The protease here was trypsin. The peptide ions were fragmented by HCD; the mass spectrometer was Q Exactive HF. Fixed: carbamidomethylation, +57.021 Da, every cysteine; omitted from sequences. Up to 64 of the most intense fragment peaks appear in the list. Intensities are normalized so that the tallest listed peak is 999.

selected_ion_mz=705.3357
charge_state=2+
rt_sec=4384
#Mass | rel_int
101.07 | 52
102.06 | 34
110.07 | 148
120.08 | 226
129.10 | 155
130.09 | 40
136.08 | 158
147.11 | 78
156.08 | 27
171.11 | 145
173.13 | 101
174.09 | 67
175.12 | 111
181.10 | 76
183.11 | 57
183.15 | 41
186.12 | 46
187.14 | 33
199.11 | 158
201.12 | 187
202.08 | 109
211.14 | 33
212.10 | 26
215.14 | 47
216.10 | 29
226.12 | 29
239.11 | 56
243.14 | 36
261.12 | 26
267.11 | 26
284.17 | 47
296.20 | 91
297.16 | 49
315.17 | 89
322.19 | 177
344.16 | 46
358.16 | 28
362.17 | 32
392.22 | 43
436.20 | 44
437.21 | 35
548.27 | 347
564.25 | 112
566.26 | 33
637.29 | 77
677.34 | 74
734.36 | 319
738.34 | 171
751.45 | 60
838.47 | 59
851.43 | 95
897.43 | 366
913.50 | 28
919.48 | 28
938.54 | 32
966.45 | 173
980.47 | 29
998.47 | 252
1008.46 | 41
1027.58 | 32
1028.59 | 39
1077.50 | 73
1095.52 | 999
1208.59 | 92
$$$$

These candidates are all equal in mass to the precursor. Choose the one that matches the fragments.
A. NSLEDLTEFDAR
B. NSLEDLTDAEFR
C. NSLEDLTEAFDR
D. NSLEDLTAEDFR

Option D: NSLEDLTAEDFR.

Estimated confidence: 99%
Peaks accounted for:
immonium F	120.08
y2	322.19
y8	966.45
y6	738.34
y1	175.12
b2	202.08
y7	851.43
y10	1208.59
b3	315.17
y5	637.29
a2	174.09
b3-H2O	297.16
y3	437.21
immonium E	102.06
y4	566.26
LED internal	358.16